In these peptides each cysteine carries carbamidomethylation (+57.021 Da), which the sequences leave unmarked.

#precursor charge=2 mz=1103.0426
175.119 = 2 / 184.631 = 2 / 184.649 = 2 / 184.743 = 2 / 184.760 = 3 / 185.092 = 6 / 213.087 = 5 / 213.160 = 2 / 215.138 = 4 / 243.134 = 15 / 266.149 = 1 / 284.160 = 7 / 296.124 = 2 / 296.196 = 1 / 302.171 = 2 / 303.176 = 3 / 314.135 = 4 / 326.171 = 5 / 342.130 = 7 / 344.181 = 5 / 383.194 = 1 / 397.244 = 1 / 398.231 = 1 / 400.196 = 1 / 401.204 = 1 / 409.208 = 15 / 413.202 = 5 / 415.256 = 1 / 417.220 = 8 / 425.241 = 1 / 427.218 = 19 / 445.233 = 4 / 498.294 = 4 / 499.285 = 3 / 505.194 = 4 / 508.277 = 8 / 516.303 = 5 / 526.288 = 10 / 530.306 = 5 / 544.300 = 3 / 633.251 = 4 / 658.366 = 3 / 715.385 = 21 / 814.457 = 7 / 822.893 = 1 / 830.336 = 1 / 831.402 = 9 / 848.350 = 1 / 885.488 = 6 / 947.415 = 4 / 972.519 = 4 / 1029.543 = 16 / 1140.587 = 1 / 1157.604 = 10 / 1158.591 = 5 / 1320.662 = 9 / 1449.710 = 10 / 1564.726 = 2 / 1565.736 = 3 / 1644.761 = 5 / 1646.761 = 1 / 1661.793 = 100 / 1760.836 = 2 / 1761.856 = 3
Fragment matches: {"y1": 175.119, "y2": 303.176, "y3": 417.220, "y4": 530.306, "y5": 658.366, "y6": 715.385, "y7": 814.457, "y8": 885.488, "y9": 972.519, "y10": 1029.543, "y11": 1157.604, "y12": 1320.662, "y13": 1449.710, "y14": 1564.726, "y15": 1661.793, "y15(2+)": 831.402, "y16": 1760.836, "b2": 243.134, "b3": 344.181, "b4": 445.233, "b5": 544.300, "y3-17": 400.196, "y11-17": 1140.587, "y15-17": 1644.761, "y15-17(2+)": 822.893, "b3-18": 326.171, "b4-18": 427.218, "b5-18": 526.288, "a2": 215.138, "a5": 516.303, "internal-PD-28": 185.092, "internal-PD": 213.087, "internal-TTV-18": 284.160, "internal-TTV": 302.171, "internal-PDE": 342.130, "internal-TVPD": 413.202, "internal-PDEY": 505.194, "internal-PDEYQ": 633.251, "y14 13C": 1565.736}
Ranking:
1. LETTVPDEYQGSAVGQINQR (high)
Modifications: none
Error: -0.1 ppm
Explained intensity: 82%
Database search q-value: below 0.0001
Protein match: Elongation factor G 2 (fusA2, Q6MP77)
Protein positions: 610-629
Precursor neutral mass: 2204.071 Da

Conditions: Protease for the digest: trypsin. Note that fragmentation was by HCD.